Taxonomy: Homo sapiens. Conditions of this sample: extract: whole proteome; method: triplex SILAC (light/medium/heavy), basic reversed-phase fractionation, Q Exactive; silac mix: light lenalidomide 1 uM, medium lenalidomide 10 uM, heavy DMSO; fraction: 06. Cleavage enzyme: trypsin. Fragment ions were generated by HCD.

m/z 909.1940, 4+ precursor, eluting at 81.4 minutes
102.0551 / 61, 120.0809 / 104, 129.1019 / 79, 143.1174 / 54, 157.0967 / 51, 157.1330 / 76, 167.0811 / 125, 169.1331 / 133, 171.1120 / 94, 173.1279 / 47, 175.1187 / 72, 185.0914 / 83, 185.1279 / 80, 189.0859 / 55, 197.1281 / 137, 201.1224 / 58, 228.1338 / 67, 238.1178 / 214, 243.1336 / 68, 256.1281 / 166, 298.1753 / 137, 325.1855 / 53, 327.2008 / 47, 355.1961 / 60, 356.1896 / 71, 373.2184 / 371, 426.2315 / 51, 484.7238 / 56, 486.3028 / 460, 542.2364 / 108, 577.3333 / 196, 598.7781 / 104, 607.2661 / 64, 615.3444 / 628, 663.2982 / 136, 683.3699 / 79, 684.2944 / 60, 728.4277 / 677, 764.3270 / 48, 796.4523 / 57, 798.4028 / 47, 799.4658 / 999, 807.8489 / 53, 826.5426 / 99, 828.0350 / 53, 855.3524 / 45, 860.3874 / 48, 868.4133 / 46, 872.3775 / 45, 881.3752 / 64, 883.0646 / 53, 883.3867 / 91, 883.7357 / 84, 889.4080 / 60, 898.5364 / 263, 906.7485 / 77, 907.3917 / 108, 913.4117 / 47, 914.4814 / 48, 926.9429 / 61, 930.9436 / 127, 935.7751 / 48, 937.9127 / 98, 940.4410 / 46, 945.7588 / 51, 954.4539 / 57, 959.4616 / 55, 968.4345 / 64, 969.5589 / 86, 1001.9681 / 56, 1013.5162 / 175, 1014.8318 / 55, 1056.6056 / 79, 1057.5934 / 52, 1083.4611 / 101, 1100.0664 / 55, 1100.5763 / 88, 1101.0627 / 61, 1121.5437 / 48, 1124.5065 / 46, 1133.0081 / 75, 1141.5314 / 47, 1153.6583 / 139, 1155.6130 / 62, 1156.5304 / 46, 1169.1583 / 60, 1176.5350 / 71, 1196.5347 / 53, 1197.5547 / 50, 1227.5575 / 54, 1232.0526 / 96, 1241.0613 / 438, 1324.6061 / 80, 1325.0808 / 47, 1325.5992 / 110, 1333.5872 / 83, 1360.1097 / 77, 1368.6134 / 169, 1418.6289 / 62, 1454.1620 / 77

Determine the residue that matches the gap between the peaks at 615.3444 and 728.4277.
The separation is 113.0833, consistent with leucine or isoleucine (L/I) at residue mass 113.0841.

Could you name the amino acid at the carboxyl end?
That is arginine (R).

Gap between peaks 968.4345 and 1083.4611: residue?
Observed difference: 115.0266. Matching residue: aspartate (D). Residue mass: 115.0269.

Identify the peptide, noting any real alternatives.
TKSHDDGNIDLESDSFLKFDSEPSAVALELPTR
ID confidence: almost certain

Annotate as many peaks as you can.
- 102.0551: Imm-E
- 120.0809: Imm-F
- 143.1174: AV-28 internal
- 157.0967: PS-28 internal
- 157.1330: AL-28 internal
- 167.0811: PS-18 internal
- 171.1120: AV internal
- 175.1187: y1
- 185.0914: PS internal
- 185.1279: AL internal
- 228.1338: NI internal
- 238.1178: PSA-18 internal
- 243.1336: LE internal
- 256.1281: PSA internal
- 355.1961: PSAV internal
- 356.1896: y3-17
- 373.2184: y3
- 426.2315: PSAVA internal
- 484.7238: b9^2
- 486.3028: y4
- 542.2364: b10^2
- 577.3333: y11^2
- 598.7781: b11^2
- 615.3444: y5
- 663.2982: b12^2
- 684.2944: b6
- 728.4277: y6
- 764.3270: b14^2
- 799.4658: y7
- 807.8489: b15^2
- 855.3524: b8
- 872.3775: b16-18^2
- 881.3752: b16^2
- 898.5364: y8
- 937.9127: b17^2
- 940.4410: a9
- 945.7588: b26^3
- 968.4345: b9
- 969.5589: y9
- 1001.9681: b18^2
- 1056.6056: y10
- 1083.4611: b10
- 1124.5065: b20-17^2
- 1133.0081: b20^2
- 1153.6583: y11
- 1176.5350: b21^2
- 1196.5347: b11
- 1232.0526: b22-18^2
- 1241.0613: b22^2
- 1324.6061: b24-17^2
- 1325.5992: b12
- 1360.1097: b25-17^2
- 1368.6134: b25^2

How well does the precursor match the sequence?
Since the calculated m/z is 909.1943, the error works out to -0.4 ppm.